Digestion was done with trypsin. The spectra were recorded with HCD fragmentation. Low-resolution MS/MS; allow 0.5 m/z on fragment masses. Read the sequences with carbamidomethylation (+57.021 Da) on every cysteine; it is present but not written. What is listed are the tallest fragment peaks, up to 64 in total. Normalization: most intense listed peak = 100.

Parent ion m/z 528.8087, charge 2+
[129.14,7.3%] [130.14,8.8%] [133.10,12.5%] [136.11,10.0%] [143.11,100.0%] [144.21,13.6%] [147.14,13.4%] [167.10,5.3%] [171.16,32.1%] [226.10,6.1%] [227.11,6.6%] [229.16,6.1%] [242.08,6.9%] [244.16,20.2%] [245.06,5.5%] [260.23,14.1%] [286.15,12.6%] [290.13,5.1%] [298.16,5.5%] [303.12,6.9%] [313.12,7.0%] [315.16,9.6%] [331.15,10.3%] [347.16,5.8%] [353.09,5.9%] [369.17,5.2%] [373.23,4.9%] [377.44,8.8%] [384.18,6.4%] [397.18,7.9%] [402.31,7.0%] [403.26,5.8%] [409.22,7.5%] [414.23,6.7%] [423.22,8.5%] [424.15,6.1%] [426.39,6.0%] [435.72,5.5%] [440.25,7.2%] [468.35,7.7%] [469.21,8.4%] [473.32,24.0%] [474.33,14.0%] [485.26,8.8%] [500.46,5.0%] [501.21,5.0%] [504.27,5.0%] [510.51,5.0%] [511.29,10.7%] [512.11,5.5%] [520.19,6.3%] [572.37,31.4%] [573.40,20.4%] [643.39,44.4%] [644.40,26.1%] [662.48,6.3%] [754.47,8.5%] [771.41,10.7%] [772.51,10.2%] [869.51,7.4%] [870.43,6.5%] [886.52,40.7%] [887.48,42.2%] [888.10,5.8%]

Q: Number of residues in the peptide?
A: Its length is 11 residues.

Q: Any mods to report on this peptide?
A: Nope.

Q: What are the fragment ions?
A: 147.14 = y1 | 260.23 = y2 | 331.15 = y3 | 402.31 = y4 | 473.32 = y5 | 572.37 = y6 | 643.39 = y7 | 771.41 = y8 | 886.52 = y9 | 171.16 = b2 | 286.15 = b3 | 414.23 = b4 | 485.26 = b5 | 129.14 = y1-H2O | 130.14 = y1-NH3 | 384.18 = y4-H2O | 754.47 = y8-NH3 | 869.51 = y9-NH3 | 397.18 = b4-NH3 | 143.11 = a2

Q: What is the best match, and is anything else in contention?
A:
  GIDQAVAAALK [confident]

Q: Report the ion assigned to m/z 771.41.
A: The peak at m/z 771.41 belongs to y8, i.e. the last 8 residues (QAVAAALK), charge 1+.